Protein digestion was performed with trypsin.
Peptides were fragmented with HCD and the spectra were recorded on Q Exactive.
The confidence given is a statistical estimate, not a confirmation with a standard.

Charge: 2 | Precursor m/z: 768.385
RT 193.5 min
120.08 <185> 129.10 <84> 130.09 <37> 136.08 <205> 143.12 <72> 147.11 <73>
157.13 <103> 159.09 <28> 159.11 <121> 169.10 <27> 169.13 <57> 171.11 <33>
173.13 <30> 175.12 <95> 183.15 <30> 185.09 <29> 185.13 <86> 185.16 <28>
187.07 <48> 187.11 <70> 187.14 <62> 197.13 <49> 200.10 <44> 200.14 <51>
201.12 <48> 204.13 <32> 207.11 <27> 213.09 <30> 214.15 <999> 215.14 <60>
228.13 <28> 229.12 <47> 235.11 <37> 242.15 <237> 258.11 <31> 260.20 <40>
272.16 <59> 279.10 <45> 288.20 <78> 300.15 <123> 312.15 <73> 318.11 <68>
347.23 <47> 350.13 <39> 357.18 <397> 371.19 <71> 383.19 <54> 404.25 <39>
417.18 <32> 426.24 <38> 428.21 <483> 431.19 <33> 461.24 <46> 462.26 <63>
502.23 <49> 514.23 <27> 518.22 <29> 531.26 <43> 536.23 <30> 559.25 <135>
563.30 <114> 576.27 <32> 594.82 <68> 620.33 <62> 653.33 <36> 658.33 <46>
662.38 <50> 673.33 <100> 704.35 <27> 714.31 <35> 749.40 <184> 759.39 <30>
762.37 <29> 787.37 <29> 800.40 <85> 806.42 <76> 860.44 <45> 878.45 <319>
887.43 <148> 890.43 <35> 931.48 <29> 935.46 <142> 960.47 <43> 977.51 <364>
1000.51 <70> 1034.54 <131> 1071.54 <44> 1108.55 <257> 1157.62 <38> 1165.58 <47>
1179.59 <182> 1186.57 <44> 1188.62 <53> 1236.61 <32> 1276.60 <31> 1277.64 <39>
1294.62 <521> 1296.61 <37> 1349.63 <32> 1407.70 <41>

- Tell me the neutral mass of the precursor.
  Multiplying (m/z − 1.00728) by 2 gives a neutral mass of 1534.755 Da.

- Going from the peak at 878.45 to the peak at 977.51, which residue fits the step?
  The spacing of 99.06 matches valine (V), whose residue mass is 99.07.

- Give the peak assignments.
  - y1-H2O, 129.10
- y1-NH3, 130.09
- y1, 147.11
- int TV-CO, 173.13
- int DA, 187.07
- int TV, 201.12
- a2, 214.15
- int LD, 229.12
- b2, 242.15
- y2, 260.20
- int LDA, 300.15
- int DAM, 318.11
- y3, 347.23
- b3, 357.18
- int DAMV, 417.18
- b4, 428.21
- int LDAM, 431.19
- y4, 462.26
- a5, 531.26
- b5, 559.25
- y5, 563.30
- b6, 658.33
- y6, 662.38
- y13²⁺, 704.35
- y8-H2O, 860.44
- y8, 878.45
- y9, 977.51
- y10, 1108.55
- y11, 1179.59
- y12, 1294.62
- y13, 1407.70

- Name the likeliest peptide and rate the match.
  1. [Carbamidomethyl]-ALDAMVDTVTDSLK, strong, 85%